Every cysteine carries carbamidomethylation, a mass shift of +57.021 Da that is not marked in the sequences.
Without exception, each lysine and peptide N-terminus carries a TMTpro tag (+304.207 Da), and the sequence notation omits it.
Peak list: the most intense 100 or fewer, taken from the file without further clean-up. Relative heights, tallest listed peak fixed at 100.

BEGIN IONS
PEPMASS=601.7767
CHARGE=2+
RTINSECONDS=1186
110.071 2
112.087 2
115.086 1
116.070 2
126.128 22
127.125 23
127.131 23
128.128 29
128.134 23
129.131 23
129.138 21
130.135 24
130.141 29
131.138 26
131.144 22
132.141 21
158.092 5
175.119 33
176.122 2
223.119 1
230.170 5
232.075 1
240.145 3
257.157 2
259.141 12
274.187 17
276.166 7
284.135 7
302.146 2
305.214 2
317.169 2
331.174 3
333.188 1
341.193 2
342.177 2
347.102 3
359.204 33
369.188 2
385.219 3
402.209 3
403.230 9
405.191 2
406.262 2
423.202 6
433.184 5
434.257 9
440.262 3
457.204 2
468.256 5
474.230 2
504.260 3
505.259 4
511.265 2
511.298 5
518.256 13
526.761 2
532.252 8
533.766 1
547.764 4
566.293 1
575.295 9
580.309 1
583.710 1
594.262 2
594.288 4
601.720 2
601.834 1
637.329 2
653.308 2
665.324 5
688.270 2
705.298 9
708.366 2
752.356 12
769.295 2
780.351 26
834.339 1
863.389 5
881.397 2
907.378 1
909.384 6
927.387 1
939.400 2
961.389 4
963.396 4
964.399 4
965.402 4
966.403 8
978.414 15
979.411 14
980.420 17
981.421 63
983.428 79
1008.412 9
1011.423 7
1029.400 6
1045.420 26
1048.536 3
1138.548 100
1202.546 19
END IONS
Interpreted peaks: 112.087 R-NH3 immonium, 126.128 reporter ion, 127.125 reporter ion, 127.131 reporter ion, 128.128 reporter ion, 128.134 reporter ion, 129.131 reporter ion, 129.138 reporter ion, 130.135 reporter ion, 130.141 reporter ion, 131.138 reporter ion, 131.144 reporter ion, 132.141 reporter ion, 158.092 y1-NH3, 175.119 y1, 176.122 y1 isotope, 259.141 y2-NH3, 276.166 y2, 305.214 intact tag, 359.204 y3-CH4SO, 405.191 y3-H2O, 406.262 a1, 423.202 y3, 434.257 b1, 474.230 y4-CH4SO, 566.293 a2, 594.288 b2, 637.329 a3, 665.324 b3, 705.298 y6-CH4SO, 752.356 a4, 769.295 y6, 780.351 b4, 863.389 b5-CH4SO, 909.384 b5-H2O, 927.387 b5, 1202.546 precursor
Candidate: ECADM[Oxidation]TR
Assignment confidence: 99%
PTMs: oxidation on M5 | Calculated mass: 1201.5392 Da | Mass error: -0.3 ppm | Share of listed intensity explained: 49% | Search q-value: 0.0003

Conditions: Sample from Mus musculus. Digestion protease: trypsin. The instrument was Orbitrap Fusion Lumos.